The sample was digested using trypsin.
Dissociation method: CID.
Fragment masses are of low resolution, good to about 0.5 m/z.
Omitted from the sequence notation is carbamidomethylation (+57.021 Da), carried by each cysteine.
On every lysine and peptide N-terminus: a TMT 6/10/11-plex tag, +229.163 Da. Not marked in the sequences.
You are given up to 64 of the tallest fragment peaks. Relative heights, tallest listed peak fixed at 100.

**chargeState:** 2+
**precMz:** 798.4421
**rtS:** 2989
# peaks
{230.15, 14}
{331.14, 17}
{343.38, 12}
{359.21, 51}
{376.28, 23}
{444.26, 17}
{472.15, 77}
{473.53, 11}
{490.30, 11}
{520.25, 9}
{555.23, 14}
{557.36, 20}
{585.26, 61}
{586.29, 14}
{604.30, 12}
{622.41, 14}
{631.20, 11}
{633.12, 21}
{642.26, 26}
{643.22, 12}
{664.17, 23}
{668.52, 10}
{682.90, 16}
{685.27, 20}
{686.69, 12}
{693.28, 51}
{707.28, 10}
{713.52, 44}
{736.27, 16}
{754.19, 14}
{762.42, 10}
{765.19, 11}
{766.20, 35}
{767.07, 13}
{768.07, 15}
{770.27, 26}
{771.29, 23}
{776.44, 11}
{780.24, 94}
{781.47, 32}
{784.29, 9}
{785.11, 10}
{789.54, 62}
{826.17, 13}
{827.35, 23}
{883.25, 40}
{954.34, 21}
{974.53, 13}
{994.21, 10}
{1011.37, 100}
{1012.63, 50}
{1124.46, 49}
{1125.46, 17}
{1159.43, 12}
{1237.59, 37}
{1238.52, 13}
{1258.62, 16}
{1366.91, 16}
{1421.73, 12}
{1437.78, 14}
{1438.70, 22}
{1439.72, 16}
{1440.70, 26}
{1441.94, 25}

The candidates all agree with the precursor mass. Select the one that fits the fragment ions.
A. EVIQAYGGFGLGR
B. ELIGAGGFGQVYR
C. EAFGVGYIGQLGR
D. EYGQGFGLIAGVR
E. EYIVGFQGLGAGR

B, namely ELIGAGGFGQVYR. Count of matched b and y ions: 5 for A, 18 for B, 5 for C, 7 for D and 4 for E.

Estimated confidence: confident
Fragment ions:
a1: 331.14
b1: 359.21
a2: 444.26
b2: 472.15
a3: 557.36
b3: 585.26
b3 isotope: 586.29
b4: 642.26
b4 isotope: 643.22
a5: 685.27
b6: 770.27
prec-H2O 2+: 789.54
y7: 826.17
b7: 827.35
y8: 883.25
y9: 954.34
b8: 974.53
y10: 1011.37
y11: 1124.46
y11 isotope: 1125.46
b10: 1159.43
y12: 1237.59
y12 isotope: 1238.52
b11: 1258.62
b12: 1421.73